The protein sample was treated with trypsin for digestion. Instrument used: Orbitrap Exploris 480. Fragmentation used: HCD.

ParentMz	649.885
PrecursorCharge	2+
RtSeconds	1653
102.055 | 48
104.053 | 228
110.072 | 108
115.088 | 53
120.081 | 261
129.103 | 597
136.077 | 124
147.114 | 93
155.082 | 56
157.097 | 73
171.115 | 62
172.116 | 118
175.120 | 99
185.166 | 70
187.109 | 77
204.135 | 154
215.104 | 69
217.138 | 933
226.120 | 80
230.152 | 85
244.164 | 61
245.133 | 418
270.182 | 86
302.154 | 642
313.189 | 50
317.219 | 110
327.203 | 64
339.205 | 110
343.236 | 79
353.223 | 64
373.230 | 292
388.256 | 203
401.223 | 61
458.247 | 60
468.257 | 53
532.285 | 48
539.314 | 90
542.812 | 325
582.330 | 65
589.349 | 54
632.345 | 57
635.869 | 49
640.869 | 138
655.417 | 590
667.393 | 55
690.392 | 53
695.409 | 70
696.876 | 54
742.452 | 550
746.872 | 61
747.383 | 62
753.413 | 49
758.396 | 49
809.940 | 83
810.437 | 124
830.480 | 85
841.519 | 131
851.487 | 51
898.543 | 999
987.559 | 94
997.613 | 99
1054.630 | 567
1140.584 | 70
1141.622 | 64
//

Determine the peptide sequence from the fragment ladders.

Precursor record: m/z 649.885 | charge 2+ | neutral mass 1297.755 Da.

Starting from water plus a proton (19.018), the y series reads from the C-terminus:
y1 147.114: +128.096 = K
y2 204.135: +57.021 = G
y3 317.219: +113.084 = L/I
y4 388.256: +71.037 = A
y(n) 655.417: +267.161 = a gap of unknown composition
y(n) 742.452: +87.035 = S
y(n) 841.519: +99.067 = V
y(n) 898.543: +57.024 = G
y(n) 997.613: +99.070 = V
y(n) 1054.630: +57.017 = G
From: last y ion; to: whole peptide (MH+); difference: 244.13 = maybe F + P, or L/I + M; order not shown

b series, N-terminal end first, starting from the mass of a proton (1.007):
b2 245.133: +244.126 = maybe F + P, or L/I + M; order not shown
b3 302.154: +57.021 = G
b4 401.223: +99.069 = V
b5 458.247: +57.024 = G

The steps fix (244.126 Da)GVGVS(267.161 Da)ALGK, where a mass stands for residues that they leave open. Each L may be isoleucine.

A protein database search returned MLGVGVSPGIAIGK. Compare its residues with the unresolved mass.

244.126 = ML (calculated 244.125)
267.161 = PGI (calculated 267.158)
The whole peptide comes to 1297.743 Da, against 1297.755 measured.

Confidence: 99%
Labelled peaks:
- y10, 898.543
- a2, 217.138
- b3, 302.154
- y1-H2O, 129.103
- y7, 655.417
- y12, 1054.630
- y8, 742.452
- b2, 245.133
- a4, 373.230
- immonium M, 104.053
- y4, 388.256
- y2, 204.135
- parent-H2O 2+, 640.869
- y9, 841.519
- y3, 317.219
- int PGIA, 339.205
- y11, 997.613
- y1, 147.114
- int LGV, 270.182
- y2-NH3, 187.109
- int GV, 157.097
- int LGVG, 327.203
- int LG, 171.115
- b4, 401.223
- b5, 458.247
- int PG, 155.082
- int GVGV, 313.189